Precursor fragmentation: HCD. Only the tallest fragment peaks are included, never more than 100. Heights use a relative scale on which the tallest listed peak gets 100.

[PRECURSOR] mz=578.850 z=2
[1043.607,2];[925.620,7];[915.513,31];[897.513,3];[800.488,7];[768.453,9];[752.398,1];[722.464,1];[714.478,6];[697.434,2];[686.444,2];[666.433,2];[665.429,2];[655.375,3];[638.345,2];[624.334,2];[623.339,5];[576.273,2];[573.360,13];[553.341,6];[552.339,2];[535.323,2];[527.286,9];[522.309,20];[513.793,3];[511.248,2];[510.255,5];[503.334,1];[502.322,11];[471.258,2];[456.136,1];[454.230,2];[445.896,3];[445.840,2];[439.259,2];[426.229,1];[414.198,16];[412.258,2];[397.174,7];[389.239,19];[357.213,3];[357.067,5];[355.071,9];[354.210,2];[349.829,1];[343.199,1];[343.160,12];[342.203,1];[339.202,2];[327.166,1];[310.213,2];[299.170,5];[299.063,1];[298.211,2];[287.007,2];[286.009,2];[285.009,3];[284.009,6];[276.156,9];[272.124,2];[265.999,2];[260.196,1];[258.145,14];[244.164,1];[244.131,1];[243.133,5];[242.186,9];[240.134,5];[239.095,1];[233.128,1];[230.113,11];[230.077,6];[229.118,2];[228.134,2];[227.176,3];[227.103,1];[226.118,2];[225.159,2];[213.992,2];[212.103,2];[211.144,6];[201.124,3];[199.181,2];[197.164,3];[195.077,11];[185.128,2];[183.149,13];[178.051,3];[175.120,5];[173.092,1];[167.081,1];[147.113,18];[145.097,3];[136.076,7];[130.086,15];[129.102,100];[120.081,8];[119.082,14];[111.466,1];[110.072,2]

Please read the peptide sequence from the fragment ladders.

A neutral mass of 1155.685 Da follows from the precursor at m/z 578.850 with charge 2+.

Series: y; read from: C-terminus; start: water plus a proton (19.018):
y1 147.113: +128.095 = K
y2 276.156: +129.043 = E
y3 389.239: +113.083 = L/I
y4 502.322: +113.083 = L/I
y5 573.360: +71.038 = A
y6 686.444: +113.084 = L/I
y7 800.488: +114.044 = N
y8 915.513: +115.025 = D
y9 1043.607: +128.094 = K
Whole peptide (MH+) minus the last y ion: 113.09 = L/I

b series read N-terminus first; origin at a proton (1.007):
b2 242.186: +241.179 = possibly K + L/I
b3 357.213: +115.027 = D
b4 471.258: +114.045 = N
b6 655.375: +184.117 = possibly A + L/I

The peptide that matches is LKDNLAILEK, with a calculated mass of 1155.686 Da. The mass differences alone cannot distinguish L from I.

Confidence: secure, 99%
Interpreted peaks: 147.11 [y1], 276.16 [y2], 389.24 [y3], 502.32 [y4], 573.36 [y5], 686.44 [y6], 800.49 [y7], 915.51 [y8], 1043.61 [y9], 522.31 [y9(2+)], 242.19 [b2], 357.21 [b3], 471.26 [b4], 655.38 [b6], 129.10 [y1-H2O], 130.09 [y1-NH3], 258.15 [y2-H2O], 513.79 [y9-NH3(2+)], 225.16 [b2-NH3], 339.20 [b3-H2O], 454.23 [b4-NH3], 638.35 [b6-NH3], 298.21 [LAI internal], 299.17 [NLA internal], 343.16 [DNL internal], 412.26 [NLAI internal], 414.20 [DNLA internal]